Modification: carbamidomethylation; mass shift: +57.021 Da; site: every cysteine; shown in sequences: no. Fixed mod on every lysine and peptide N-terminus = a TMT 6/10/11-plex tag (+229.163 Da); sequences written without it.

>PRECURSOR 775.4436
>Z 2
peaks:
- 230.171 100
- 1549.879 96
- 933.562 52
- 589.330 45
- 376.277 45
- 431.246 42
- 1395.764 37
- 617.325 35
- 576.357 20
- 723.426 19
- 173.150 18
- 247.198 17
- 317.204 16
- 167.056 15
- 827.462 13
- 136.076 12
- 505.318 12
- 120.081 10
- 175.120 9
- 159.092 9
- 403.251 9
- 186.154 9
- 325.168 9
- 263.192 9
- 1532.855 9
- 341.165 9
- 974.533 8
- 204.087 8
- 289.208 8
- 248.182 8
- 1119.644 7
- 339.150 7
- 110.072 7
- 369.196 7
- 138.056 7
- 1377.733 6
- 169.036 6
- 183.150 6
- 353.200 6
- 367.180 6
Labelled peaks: 376.277 -> y1 +K | 505.318 -> y2 +E | 576.357 -> y3 +A | 723.426 -> y4 +F | 933.562 -> y6 +PL | 1119.644 -> y7 +W | 317.204 -> b1 +S | 431.246 -> b2 +N | 617.325 -> b3 +W | 827.462 -> b5 +PL | 974.533 -> b6 +F | 289.208 -> a1 | 403.251 -> a2 | 589.330 -> a3 | 1549.879 -> prec | 120.081 -> Imm-F | 159.092 -> Imm-W | 230.171 -> cleaved tag
Sequence: SNWPLFAEK
How sure: very strong, 99%
Not ruled out: none
PTMs: only the fixed ones
Elemental formula: C68[13C]8H114N14[15N]2O18
Theoretical neutral mass: 1548.8706 Da
Mass error: +1.3 ppm
Share of listed intensity explained: 71%
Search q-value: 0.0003
Order not fixed by the main ion series: P4-L5

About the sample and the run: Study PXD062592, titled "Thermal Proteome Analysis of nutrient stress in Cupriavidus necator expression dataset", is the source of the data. The specimen is from Cupriavidus necator H16. Experimental condition: strain: H16; material: cells. Peptides were produced with trypsin as the protease. The instrument was Q Exactive. Fragments with a clear isotope pattern were recalculated as singly charged ions.